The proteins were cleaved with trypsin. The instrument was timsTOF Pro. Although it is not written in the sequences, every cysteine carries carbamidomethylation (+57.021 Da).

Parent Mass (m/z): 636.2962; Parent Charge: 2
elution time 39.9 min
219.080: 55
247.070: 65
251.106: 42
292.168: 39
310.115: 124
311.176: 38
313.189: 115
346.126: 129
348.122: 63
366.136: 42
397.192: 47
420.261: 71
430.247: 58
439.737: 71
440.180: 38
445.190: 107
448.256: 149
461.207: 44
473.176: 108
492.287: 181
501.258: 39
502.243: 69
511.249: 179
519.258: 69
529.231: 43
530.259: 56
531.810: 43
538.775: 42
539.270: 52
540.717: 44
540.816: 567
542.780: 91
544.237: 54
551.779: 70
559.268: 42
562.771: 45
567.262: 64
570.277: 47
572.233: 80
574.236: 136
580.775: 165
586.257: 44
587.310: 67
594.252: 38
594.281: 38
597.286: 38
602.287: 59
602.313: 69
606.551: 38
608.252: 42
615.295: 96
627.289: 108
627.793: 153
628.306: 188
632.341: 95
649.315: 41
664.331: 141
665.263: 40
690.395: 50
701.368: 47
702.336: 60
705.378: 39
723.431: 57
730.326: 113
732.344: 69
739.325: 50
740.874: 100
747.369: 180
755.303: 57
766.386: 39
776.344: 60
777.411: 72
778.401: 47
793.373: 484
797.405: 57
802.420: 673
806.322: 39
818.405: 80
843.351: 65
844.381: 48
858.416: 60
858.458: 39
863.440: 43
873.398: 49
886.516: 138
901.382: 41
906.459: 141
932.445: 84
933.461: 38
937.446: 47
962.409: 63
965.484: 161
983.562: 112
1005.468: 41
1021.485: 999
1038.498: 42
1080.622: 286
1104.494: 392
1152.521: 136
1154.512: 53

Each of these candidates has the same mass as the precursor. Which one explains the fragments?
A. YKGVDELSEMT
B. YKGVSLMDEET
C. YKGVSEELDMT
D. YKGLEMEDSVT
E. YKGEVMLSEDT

C fits best. How many b and y ions does each candidate match? 6 for A, 3 for B, 12 for C, 2 for D and 3 for E.

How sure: 0.99
Fragment ions: 251.106 -> y2 | 292.168 -> b2 | 346.126 -> internal-SEE | 348.122 -> y3-H2O | 366.136 -> y3 | 397.192 -> b7 2+ | 420.261 -> a4 | 430.247 -> b4-H2O | 448.256 -> b4 | 461.207 -> y4-H2O | 502.243 -> b9-H2O 2+ | 511.249 -> b9 2+ | 608.252 -> y5 | 627.289 -> precursor-H2O 2+ | 627.793 -> precursor-NH3 2+ | 664.331 -> b6 | 776.344 -> b7-NH3 | 793.373 -> b7 | 806.322 -> y7-H2O | 906.459 -> b8 | 962.409 -> y9-H2O | 1021.485 -> b9 | 1152.521 -> b10